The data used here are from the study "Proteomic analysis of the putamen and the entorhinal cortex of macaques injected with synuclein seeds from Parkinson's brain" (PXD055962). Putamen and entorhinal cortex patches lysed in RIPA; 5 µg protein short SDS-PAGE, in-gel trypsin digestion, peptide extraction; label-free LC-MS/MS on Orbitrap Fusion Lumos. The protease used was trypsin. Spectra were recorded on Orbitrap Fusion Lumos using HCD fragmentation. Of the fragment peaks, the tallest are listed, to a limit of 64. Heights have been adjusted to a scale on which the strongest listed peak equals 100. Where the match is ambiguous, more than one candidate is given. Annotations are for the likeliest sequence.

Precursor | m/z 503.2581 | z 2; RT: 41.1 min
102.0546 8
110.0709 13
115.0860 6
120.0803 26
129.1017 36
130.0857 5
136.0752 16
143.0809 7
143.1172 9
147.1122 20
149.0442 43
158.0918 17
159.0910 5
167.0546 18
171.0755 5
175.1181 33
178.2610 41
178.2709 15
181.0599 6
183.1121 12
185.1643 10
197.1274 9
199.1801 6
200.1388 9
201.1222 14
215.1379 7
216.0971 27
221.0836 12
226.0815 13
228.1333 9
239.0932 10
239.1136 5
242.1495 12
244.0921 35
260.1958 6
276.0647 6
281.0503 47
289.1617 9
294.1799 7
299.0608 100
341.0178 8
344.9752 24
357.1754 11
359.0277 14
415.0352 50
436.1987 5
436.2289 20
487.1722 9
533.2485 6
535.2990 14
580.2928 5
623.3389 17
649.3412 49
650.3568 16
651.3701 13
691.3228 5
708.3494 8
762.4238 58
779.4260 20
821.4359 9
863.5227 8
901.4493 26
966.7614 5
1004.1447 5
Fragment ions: [(175.1181, "y1 +R"), (289.1617, "y2 +N"), (436.2289, "y3 +F"), (535.2990, "y4 +V"), (649.3412, "y5 +N"), (762.4238, "y6 +L"), (244.0921, "b2 +NE"), (357.1754, "b3 +L"), (158.0918, "y1-NH3"), (226.0815, "b2-H2O"), (216.0971, "a2"), (102.0546, "Imm-E"), (120.0803, "Imm-F")]
First choice: NELNVFNR - very strong
Modifications: none; Precursor mass error: -2.3 ppm; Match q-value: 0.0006; Protein match: Kinesin-like protein KIF21A (KIF21A, A0A2I3N9H1); Neutral mass: 1004.502 Da; Residues the ladder does not order: N1-E2